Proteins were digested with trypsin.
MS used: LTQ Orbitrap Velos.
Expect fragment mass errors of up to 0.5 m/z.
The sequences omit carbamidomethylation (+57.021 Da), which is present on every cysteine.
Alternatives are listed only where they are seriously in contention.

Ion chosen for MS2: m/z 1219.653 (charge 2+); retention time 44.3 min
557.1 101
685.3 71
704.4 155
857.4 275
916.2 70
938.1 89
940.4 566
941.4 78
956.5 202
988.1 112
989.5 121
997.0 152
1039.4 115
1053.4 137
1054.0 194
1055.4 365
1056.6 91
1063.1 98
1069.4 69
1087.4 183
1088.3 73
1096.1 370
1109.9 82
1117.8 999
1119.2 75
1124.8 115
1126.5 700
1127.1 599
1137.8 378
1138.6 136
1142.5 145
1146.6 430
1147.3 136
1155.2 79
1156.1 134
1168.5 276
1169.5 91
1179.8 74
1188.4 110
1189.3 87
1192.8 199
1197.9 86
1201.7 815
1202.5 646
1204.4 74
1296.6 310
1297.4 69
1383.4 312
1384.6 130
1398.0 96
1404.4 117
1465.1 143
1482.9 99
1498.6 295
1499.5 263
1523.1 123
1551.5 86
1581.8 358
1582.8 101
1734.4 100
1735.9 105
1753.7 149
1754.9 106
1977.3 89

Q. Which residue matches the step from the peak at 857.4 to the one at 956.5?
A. The spacing of 99.1 matches valine (V), whose residue mass is 99.1.

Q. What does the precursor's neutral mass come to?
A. Mass (neutral) 2437.291 Da, computed as (m/z − 1.00728) × 2.

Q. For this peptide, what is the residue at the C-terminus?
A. Lysine [K].

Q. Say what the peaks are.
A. 704.4 -> y6+ | 940.4 -> y8+ | 1142.5 -> y10+ | 1383.4 -> y12+ | 1482.9 -> y13+ | 1581.8 -> y14+ | 1753.7 -> y16+ | 1069.4 -> y19++ | 1126.5 -> y20++ | 557.1 -> b5+ | 685.3 -> b6+ | 857.4 -> b8+ | 956.5 -> b9+ | 1168.5 -> b11+ | 1296.6 -> b12+ | 1498.6 -> b14+ | 1039.4 -> b19++ | 1096.1 -> b20++ | 1146.6 -> b21++ | 1055.4 -> y9+ or b10+ | 1169.5 -> b11+ isotope | 1297.4 -> b12+ isotope | 1384.6 -> y12+ isotope | 1499.5 -> b14+ isotope | 1582.8 -> y14+ isotope | 1754.9 -> y16+ isotope

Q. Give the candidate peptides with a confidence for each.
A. ADNKQKGDVVLQSDHVIETLTK (very high, 99%)

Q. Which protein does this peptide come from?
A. Unconventional myosin-Ic (MYO1C, O00159), residues 984 to 1005.

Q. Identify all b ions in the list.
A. b5, b6, b8, b9, b11, b12, b14, b19, b20 and b21.

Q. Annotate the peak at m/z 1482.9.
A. m/z 1482.9 is y13+: the last 13 residues (VLQSDHVIETLTK), charge 1+.

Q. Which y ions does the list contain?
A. y6, y8, y10, y12, y13, y14, y16, y19 and y20.